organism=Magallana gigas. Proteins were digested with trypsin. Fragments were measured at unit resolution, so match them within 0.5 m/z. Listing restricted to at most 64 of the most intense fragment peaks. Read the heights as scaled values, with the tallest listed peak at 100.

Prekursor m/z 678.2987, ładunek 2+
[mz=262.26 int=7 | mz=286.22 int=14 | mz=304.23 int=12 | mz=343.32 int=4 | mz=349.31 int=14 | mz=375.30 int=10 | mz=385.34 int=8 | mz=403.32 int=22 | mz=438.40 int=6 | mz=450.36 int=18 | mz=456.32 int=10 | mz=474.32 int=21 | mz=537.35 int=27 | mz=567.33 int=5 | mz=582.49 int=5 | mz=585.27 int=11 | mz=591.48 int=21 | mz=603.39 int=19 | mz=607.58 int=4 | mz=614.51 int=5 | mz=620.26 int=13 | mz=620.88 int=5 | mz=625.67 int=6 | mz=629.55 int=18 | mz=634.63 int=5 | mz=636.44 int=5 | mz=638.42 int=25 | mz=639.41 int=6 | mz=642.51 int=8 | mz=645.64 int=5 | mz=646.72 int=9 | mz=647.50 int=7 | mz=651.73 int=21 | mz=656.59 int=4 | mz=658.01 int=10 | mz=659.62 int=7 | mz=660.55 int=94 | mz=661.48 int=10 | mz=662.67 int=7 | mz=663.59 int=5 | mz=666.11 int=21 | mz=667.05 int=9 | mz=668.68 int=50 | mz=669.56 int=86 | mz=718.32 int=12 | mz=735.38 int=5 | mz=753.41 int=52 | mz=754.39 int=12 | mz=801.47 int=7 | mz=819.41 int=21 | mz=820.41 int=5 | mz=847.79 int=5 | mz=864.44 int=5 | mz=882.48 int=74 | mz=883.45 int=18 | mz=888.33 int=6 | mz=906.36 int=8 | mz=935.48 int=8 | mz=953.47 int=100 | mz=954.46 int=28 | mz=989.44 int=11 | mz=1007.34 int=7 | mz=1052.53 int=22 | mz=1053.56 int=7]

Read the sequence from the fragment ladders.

Precursor m/z 678.2987 at 2+ works out to 1354.583 Da neutral mass.

The y series is read from the C-terminus and starts from water plus a proton (19.018):
y2 262.26: +243.24 = a mass that would fit D + K/Q, or E + N, or G + W, or R + S
y3 349.31: +87.05 = S
y4 450.36: +101.05 = T
y5 537.35: +86.99 = S
y6 638.42: +101.07 = T
y7 753.41: +114.99 = D
y8 882.48: +129.07 = E
y9 953.47: +70.99 = A
y10 1052.53: +99.06 = V
MH+ - last y ion: 303.06 = a mass that would fit F + R, or M(+15.99) + R

Starting from a proton (1.007), the b series reads from the N-terminus:
b 304.23: +303.22 = a mass that would fit F + R, or M(+15.99) + R
b 403.32: +99.09 = V
b 474.32: +71.00 = A
b 603.39: +129.07 = E
b 718.32: +114.93 = D
b 819.41: +101.09 = T
b 906.36: +86.95 = S

Result: <303.22>VAEDTSTS<243.24>, incomplete where a mass is shown.

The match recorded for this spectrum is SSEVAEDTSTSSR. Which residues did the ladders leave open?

303.22 = SSE (calculated 303.107)
243.24 = SR (calculated 243.133)
Calculated mass 1354.585 Da; observed 1354.583 Da.

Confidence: 99%
Peak labels: {"y2": 262.26, "b3-18": 286.22, "b3": 304.23, "y3": 349.31, "a4": 375.30, "b4-18": 385.34, "b4": 403.32, "y4": 450.36, "b5-18": 456.32, "b5": 474.32, "y5": 537.35, "b6-18": 585.27, "y11^2": 591.48, "b6": 603.39, "y6": 638.42, "y6 13C": 639.41, "prec-18^2": 669.56, "b7": 718.32, "y7-18": 735.38, "y7": 753.41, "y7 13C": 754.39, "b8-18": 801.47, "b8": 819.41, "b8 13C": 820.41, "y8-18": 864.44, "y8": 882.48, "y8 13C": 883.45, "b9": 906.36, "y9-18": 935.48, "y9": 953.47, "y9 13C": 954.46, "b10-18": 989.44, "y10": 1052.53, "y10 13C": 1053.56}